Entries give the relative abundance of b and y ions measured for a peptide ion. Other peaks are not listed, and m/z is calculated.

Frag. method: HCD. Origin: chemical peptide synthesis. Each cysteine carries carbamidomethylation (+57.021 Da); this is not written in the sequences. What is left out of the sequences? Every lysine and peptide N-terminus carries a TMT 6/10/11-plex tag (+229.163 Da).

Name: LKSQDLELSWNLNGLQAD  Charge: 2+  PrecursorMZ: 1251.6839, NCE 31
134.045;7 (y1)
333.140;14 (y3)
343.254;5 (b1)
446.225;3 (y4)
503.246;2 (y5)
617.289;6 (y6)
700.512;11 (b2)
730.373;3 (y7)
736.940;37 (b9++)
787.544;4 (b3)
829.980;16 (b10++)
844.416;4 (y8)
887.001;100 (b11++)
915.603;6 (b4)
943.543;58 (b12++)
1000.565;37 (b13++)
1029.075;60 (b14++)
1030.630;37 (b5)
1085.617;29 (b15++)
1143.714;12 (b6)
1149.646;19 (b16++)
1185.165;6 (b17++)
1272.756;29 (b7)
1385.840;24 (b8)
1472.872;17 (b9)
1658.952;5 (b10)
1772.995;10 (b11)
1886.079;4 (b12)

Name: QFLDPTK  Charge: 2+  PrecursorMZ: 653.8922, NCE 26
358.229;18 (b1)
376.276;7 (y1)
477.323;2 (y2)
505.297;8 (b2)
574.376;100 (y3)
618.381;9 (b3)
689.403;8 (y4)
733.408;73 (b4)
802.487;3 (y5)
949.556;6 (y6)

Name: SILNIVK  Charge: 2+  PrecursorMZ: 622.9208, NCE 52
317.202;100 (b1)
376.276;30 (y1)
430.286;44 (b2)
475.344;14 (y2)
543.370;26 (b3)
588.428;3 (y3)
657.413;29 (b4)
702.471;3 (y4)
770.497;2 (b5)

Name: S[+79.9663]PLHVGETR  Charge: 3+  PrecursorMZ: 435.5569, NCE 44
175.119;60 (y1)
276.167;100 (y2)
349.683;9 (y6++)
372.686;5 (b4++)
397.169;64 (b1)
405.209;4 (y3)
462.231;75 (y4)
494.221;3 (b2)
561.299;70 (y5)
607.305;24 (b3)
698.358;14 (y6)
811.442;2 (y7)

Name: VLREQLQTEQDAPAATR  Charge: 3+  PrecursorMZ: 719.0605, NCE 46
175.119;68 (y1)
258.150;4 (y5++)
276.167;10 (y2)
299.716;11 (b3++)
329.239;45 (b1)
347.204;11 (y3)
364.237;10 (b4++)
418.241;11 (y4)
428.266;13 (b5++)
442.323;30 (b2)
484.808;9 (b6++)
515.294;37 (y5)
548.837;22 (b7++)
586.331;100 (y6)
598.424;3 (b3)
599.361;10 (b8++)
663.883;17 (b9++)
701.358;10 (y7)
727.466;18 (b4)
727.912;7 (b10++)
785.425;30 (b11++)
820.944;3 (b12++)
829.416;8 (y8)
855.525;5 (b5)
958.459;5 (y9)
968.609;5 (b6)
1059.506;5 (y10)
1096.668;3 (b7)
1187.565;2 (y11)
1300.649;3 (y12)
1326.758;2 (b9)
1569.843;3 (b11)